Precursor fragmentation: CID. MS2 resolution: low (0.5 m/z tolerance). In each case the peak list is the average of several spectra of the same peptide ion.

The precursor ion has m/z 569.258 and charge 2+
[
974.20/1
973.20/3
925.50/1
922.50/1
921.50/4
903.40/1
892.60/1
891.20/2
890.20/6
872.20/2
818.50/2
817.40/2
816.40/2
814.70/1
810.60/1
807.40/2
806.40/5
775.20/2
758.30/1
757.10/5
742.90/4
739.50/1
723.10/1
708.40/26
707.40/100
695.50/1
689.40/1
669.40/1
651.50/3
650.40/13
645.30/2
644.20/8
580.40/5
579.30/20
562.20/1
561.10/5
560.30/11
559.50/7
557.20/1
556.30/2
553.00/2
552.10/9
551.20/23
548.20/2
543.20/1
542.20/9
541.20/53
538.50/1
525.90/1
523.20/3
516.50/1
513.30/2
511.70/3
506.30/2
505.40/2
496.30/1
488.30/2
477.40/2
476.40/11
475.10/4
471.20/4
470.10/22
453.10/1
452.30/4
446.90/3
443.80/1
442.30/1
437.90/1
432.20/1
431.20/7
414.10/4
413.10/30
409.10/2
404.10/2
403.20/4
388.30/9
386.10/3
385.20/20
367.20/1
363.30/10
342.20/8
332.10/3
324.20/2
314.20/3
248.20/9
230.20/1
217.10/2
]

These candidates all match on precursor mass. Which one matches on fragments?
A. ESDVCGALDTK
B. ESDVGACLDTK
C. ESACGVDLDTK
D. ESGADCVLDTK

ESDVGACLDTK, labeled B. Count the b and y ions that match: 12 for A, 16 for B, 7 for C and 7 for D.

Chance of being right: 99%
Fragment matches: 248.20 y2, 363.30 y3, 476.40 y4, 579.30 y5, 650.40 y6, 707.40 y7, 806.40 y8, 921.50 y9, 332.10 b3, 431.20 b4, 314.20 b3-H2O, 413.10 b4-H2O, 541.20 b6-H2O, 644.20 b7-H2O, 403.20 a4, 560.30 precursor-H2O 2+, 414.10 b4-H2O isotope, 432.20 b4 isotope, 477.40 y4 isotope, 542.20 b6-H2O isotope, 580.40 y5 isotope, 645.30 b7-H2O isotope, 651.50 y6 isotope, 708.40 y7 isotope, 807.40 y8 isotope, 922.50 y9 isotope